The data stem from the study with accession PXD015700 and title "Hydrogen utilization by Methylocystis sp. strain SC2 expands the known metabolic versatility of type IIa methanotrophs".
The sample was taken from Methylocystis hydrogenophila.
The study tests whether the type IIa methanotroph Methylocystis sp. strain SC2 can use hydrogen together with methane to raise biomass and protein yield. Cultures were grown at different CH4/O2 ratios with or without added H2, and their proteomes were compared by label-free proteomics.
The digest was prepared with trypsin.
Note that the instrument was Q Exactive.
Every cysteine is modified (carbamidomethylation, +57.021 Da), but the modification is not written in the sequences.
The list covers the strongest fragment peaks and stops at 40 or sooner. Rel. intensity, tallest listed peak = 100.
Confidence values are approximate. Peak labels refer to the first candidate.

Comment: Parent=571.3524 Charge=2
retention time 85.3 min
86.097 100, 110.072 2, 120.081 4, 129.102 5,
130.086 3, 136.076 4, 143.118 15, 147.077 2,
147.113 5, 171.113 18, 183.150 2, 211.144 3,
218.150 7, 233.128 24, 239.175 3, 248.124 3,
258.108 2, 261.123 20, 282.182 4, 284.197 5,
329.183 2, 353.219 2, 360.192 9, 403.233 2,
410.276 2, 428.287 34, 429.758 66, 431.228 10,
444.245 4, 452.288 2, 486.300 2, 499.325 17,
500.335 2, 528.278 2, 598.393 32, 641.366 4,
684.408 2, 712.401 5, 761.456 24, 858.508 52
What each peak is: 147.113 (y1 +K) | 218.150 (y2 +A) | 428.287 (y4 +PL) | 499.325 (y5 +A) | 598.393 (y6 +V) | 761.456 (y7 +Y) | 858.508 (y8 +P) | 429.758 (y8^2) | 486.300 (y9^2 +I) | 171.113 (b2 +GL) | 284.197 (b3 +I) | 129.102 (y1-H2O) | 130.086 (y1-NH3) | 410.276 (y4-H2O) | 143.118 (a2) | 183.150 (int. IP-CO) | 211.144 (int. IP) | 233.128 (int. PY-CO) | 261.123 (int. PY) | 282.182 (int. APL) | 353.219 (int. APLA) | 360.192 (int. PYV) | 431.228 (int. PYVA) | 528.278 (int. PYVAP) | 641.366 (int. PYVAPL) | 86.097 (immonium L/I) | 136.076 (immonium Y)
Possible peptides:
#1 GLIPYVAPLAK 99%
Modified residues: none
Elemental formula: C56H92N12O13
Calculated mass: 1140.6907 Da
Mass error: -0.4 ppm
Intensity explained: 93%
Cleavages seen: 8 of 10
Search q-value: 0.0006
Order not shown by the fragments: G1-L2, P8-L9